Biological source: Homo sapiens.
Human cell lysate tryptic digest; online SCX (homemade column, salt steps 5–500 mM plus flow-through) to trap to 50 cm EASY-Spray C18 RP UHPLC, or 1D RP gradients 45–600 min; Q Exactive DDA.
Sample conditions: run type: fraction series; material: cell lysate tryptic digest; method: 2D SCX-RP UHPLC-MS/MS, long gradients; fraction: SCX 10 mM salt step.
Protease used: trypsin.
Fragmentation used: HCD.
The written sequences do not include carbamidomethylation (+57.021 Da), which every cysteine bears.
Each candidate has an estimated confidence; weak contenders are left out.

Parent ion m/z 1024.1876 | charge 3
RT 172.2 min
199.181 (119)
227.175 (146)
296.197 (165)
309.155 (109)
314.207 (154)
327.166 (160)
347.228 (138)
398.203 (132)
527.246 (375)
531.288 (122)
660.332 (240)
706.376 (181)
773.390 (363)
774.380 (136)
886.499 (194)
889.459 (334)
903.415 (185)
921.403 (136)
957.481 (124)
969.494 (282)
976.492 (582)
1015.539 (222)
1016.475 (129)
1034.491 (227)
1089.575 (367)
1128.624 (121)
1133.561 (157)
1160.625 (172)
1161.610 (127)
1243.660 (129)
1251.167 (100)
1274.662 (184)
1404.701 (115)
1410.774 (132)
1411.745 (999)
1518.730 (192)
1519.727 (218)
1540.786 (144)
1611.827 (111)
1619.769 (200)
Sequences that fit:
#1 VMSEMLTELVPTQAEPADLELLQ(+0.98)ELNR | 0.85
#2 something unlisted | 0.15
Modifications: deamidation on Q23
Elemental formula: C132H220N32O47S2
Backbone bonds with an ion: 12 of 26
Protein match: Target of Myb1 membrane trafficking protein (TOM1, O60784)
Residues: 233-259
Measured neutral mass: 3069.541 Da
Residues whose order the peaks leave open: V1-E8, P11-Q13, P16-A17, E24-R27
What each peak is: y4 (531.288), y5 (660.332), y7 (886.499), y8 (1015.539), y9 (1128.624), y10 (1243.660), y12 (1411.745), y12^2 (706.376), y13 (1540.786), y14 (1611.827), y17^2 (969.494), b8 (921.403), b9 (1034.491), b10 (1133.561), b9-18 (1016.475), int LL-28 (199.181), int LL (227.175), int PTQ-18 (309.155), int PTQ (327.166), int PTQA (398.203), int PTQAE (527.246)